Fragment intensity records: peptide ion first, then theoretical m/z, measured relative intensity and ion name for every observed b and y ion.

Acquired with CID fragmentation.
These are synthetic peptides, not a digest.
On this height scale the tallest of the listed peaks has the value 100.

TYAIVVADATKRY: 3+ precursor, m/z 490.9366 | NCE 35
169.595 1 = y2²⁺
182.081 1 = y1
233.642 1 = y3²⁺
265.118 44 = b2
284.166 1 = y4²⁺
319.685 3 = y5²⁺
336.155 18 = b3
338.182 1 = y2
377.198 1 = y6²⁺
449.239 7 = b4
466.277 1 = y3
548.308 2 = b5
567.314 1 = b11²⁺
567.325 1 = y4
603.846 100 = y11²⁺
638.362 2 = y5
645.364 2 = b12²⁺
647.376 1 = b6
685.377 13 = y12²⁺
718.413 1 = b7
753.389 1 = y6
824.426 2 = y7
833.440 1 = b8
904.477 1 = b9
923.495 1 = y8
1005.525 1 = b10
1022.563 1 = y9
1135.647 1 = y10

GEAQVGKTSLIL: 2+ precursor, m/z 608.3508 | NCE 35
187.071 1 = b2
245.186 10 = y2
258.108 3 = b3
358.270 1 = y3
366.237 1 = y7²⁺
386.167 5 = b4
386.203 5 = b8²⁺
445.302 1 = y4
479.800 2 = y9²⁺
485.235 20 = b5
486.261 32 = b10²⁺
515.319 6 = y10²⁺
542.257 5 = b6
542.803 100 = b11²⁺
546.350 2 = y5
579.840 32 = y11²⁺
670.352 7 = b7
674.445 3 = y6
731.466 24 = y7
771.400 2 = b8
830.535 8 = y8
858.432 3 = b9
958.593 1 = y9
971.516 40 = b10
1029.630 2 = y10
1084.600 4 = b11
1158.673 1 = y11

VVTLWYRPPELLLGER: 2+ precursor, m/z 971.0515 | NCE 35
300.192 4 = b3
304.162 1 = y2
361.183 2 = y3
413.276 4 = b4
474.267 3 = y4
508.290 1 = b8²⁺
512.295 4 = y9²⁺
556.816 2 = b9²⁺
587.351 2 = y5
590.346 4 = y10²⁺
599.355 9 = b5
700.435 33 = y6
734.422 4 = b12²⁺
762.419 7 = b6
764.917 4 = y12²⁺
819.474 6 = b14²⁺
821.459 8 = y13²⁺
829.478 8 = y7
883.996 9 = b15²⁺
918.520 60 = b7
921.517 6 = y15²⁺
926.531 33 = y8
1015.572 3 = b8
1023.583 100 = y9
1112.625 2 = b9
1179.684 3 = y10
1241.668 26 = b10
1342.748 6 = y11
1354.752 9 = b11
1467.836 6 = b12
1528.827 2 = y12
1580.920 6 = b13
1637.941 2 = b14
1742.959 1 = y14
1766.984 17 = b15

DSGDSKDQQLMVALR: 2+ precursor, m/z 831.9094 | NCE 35
260.088 2 = b3
288.203 3 = y2
353.138 2 = b7²⁺
359.240 20 = y3
375.115 3 = b4
417.167 2 = b8²⁺
458.309 18 = y4
462.147 13 = b5
481.197 1 = b9²⁺
537.292 2 = y9²⁺
537.739 2 = b10²⁺
589.349 23 = y5
590.242 11 = b6
601.340 11 = y10²⁺
603.259 2 = b11²⁺
644.856 69 = y11²⁺
652.793 2 = b12²⁺
688.312 3 = b13²⁺
702.369 26 = y12²⁺
702.433 26 = y6
705.269 14 = b7
730.880 21 = y13²⁺
774.396 100 = y14²⁺
958.550 32 = y8
961.386 5 = b9
1073.577 56 = y9
1074.470 26 = b10
1201.672 7 = y10
1205.510 7 = b11
1288.704 6 = y11
1304.579 9 = b12
1375.616 3 = b13
1403.731 1 = y12
1460.753 1 = y13
1488.700 7 = b14

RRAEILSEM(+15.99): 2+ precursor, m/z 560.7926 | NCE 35
166.053 5 = y1
257.148 4 = b4²⁺
295.096 2 = y2
313.210 7 = b2
370.232 11 = b6²⁺
382.128 6 = y3
384.247 5 = b3
413.748 12 = b7²⁺
478.270 100 = b8²⁺
482.742 1 = y8²⁺
495.212 4 = y4
513.289 7 = b4
608.296 6 = y5
626.373 3 = b5
737.339 1 = y6
739.457 3 = b6
808.376 2 = y7
826.489 1 = b7
955.532 5 = b8
964.477 1 = y8

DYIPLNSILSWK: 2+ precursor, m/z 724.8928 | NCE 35
279.098 19 = b2
333.192 1 = y2
367.216 1 = y6²⁺
392.182 18 = b3
420.224 4 = y3
424.237 1 = y7²⁺
480.779 1 = y8²⁺
489.234 1 = b4
529.306 27 = y9²⁺
533.308 2 = y4
585.848 15 = y10²⁺
602.318 1 = b5
646.392 1 = y5
716.361 1 = b6
733.424 2 = y6
803.393 1 = b7
847.467 3 = y7
916.477 1 = b8
960.551 1 = y8
1029.562 3 = b9
1057.604 100 = y9
1116.594 1 = b10
1170.688 3 = y10
1302.673 1 = b11
1333.751 1 = y11

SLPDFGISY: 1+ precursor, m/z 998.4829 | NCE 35
298.176 1 = b3
382.197 1 = y3
413.203 1 = b4
439.219 1 = y4
560.271 4 = b5
586.287 4 = y5
617.293 10 = b6
701.314 1 = y6
730.377 28 = b7
798.367 100 = y7
817.409 12 = b8
911.451 1 = y8

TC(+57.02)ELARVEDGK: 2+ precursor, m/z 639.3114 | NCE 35
204.134 24 = y2
262.086 8 = b2
319.161 15 = y3
391.128 11 = b3
444.251 1 = y8²⁺
448.204 4 = y4
480.234 1 = b8²⁺
504.212 5 = b4
508.772 5 = y9²⁺
547.272 7 = y5
566.259 1 = b10²⁺
575.249 9 = b5
588.788 6 = y10²⁺
703.373 10 = y6
731.350 8 = b6
774.410 14 = y7
830.419 8 = b7
887.495 13 = y8
959.461 31 = b8
1016.537 17 = y9
1074.488 100 = b9
1131.510 12 = b10
1176.568 1 = y10

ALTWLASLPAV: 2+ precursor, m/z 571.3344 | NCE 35
185.128 4 = b2
189.123 2 = y2
286.176 72 = y3
399.260 77 = y4
472.255 52 = b4
486.292 96 = y5
557.329 83 = y6
585.340 31 = b5
656.377 100 = b6
670.413 22 = y7
743.409 52 = b7
856.493 61 = y8
953.545 6 = b9
957.540 3 = y9
1024.583 26 = b10
1070.625 1 = y10

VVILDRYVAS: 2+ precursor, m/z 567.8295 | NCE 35
177.087 11 = y2
199.144 9 = b2
276.155 1 = y3
298.164 1 = y5²⁺
312.228 10 = b3
348.724 1 = b6²⁺
412.219 1 = y7²⁺
425.312 6 = b4
430.255 5 = b7²⁺
439.219 2 = y4
468.761 12 = y8²⁺
479.790 31 = b8²⁺
515.308 100 = b9²⁺
518.295 1 = y9²⁺
540.339 23 = b5
595.320 3 = y5
696.440 4 = b6
710.347 19 = y6
823.431 20 = y7
859.504 13 = b7
936.515 34 = y8
958.572 85 = b8
1029.609 6 = b9
1035.583 1 = y9

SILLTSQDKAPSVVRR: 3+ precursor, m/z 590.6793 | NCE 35
175.119 1 = y1
201.123 9 = b2
265.182 1 = y4²⁺
308.698 1 = y5²⁺
314.207 10 = b3
331.220 1 = y2
357.224 4 = y6²⁺
392.743 3 = y7²⁺
427.292 3 = b4
430.288 1 = y3
456.791 19 = y8²⁺
493.779 1 = b9²⁺
514.304 4 = y9²⁺
528.339 3 = b5
529.298 1 = b10²⁺
529.357 1 = y4
578.333 6 = y10²⁺
615.371 1 = b6
616.389 1 = y5
621.849 16 = y11²⁺
670.875 1 = b13²⁺
672.373 48 = y12²⁺
713.442 2 = y6
720.409 6 = b14²⁺
728.915 67 = y13²⁺
743.430 1 = b7
784.479 2 = y7
785.457 100 = y14²⁺
798.459 4 = b15²⁺
858.457 1 = b8
912.574 2 = y8
986.552 1 = b9
1027.601 1 = y9
1057.589 1 = b10
1241.674 1 = b12
1340.742 1 = b13

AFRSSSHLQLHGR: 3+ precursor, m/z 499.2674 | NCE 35
175.119 7 = y1
185.103 2 = y3²⁺
219.113 1 = b2
231.627 1 = b4²⁺
232.140 21 = y2
241.645 2 = y4²⁺
275.143 1 = b5²⁺
305.675 2 = y5²⁺
318.659 1 = b6²⁺
362.217 37 = y6²⁺
369.199 64 = y3
375.214 4 = b3
387.188 91 = b7²⁺
443.730 90 = b8²⁺
462.246 12 = b4
474.262 5 = y8²⁺
482.283 93 = y4
507.759 29 = b9²⁺
517.778 3 = y9²⁺
549.278 5 = b5
561.294 9 = y10²⁺
564.301 25 = b10²⁺
610.342 100 = y5
632.831 17 = b11²⁺
636.310 19 = b6
639.345 7 = y11²⁺
661.342 9 = b12²⁺
723.426 38 = y6
773.369 51 = b7
860.485 1 = y7
886.453 7 = b8
947.517 1 = y8
1014.512 2 = b9
1034.549 1 = y9
1127.596 2 = b10

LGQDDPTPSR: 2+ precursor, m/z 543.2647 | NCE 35
171.113 1 = b2
175.119 1 = y1
262.151 2 = y2
279.156 1 = y5²⁺
299.171 7 = b3
336.669 1 = y6²⁺
359.204 38 = y3
394.183 1 = y7²⁺
414.198 16 = b4
458.212 22 = y8²⁺
460.251 5 = y4
486.723 7 = y9²⁺
529.225 50 = b5
557.304 100 = y5
626.278 1 = b6
672.331 27 = y6
727.326 20 = b7
787.358 29 = y7
824.378 1 = b8
911.411 2 = b9
915.417 3 = y8
972.438 7 = y9

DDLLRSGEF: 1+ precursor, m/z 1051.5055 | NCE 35
344.145 1 = b3
352.150 1 = y3
439.182 1 = y4
457.229 1 = b4
595.283 2 = y5
613.330 5 = b5
700.362 1 = b6
708.367 2 = y6
757.384 1 = b7
821.452 100 = y7
886.427 18 = b8
936.479 58 = y8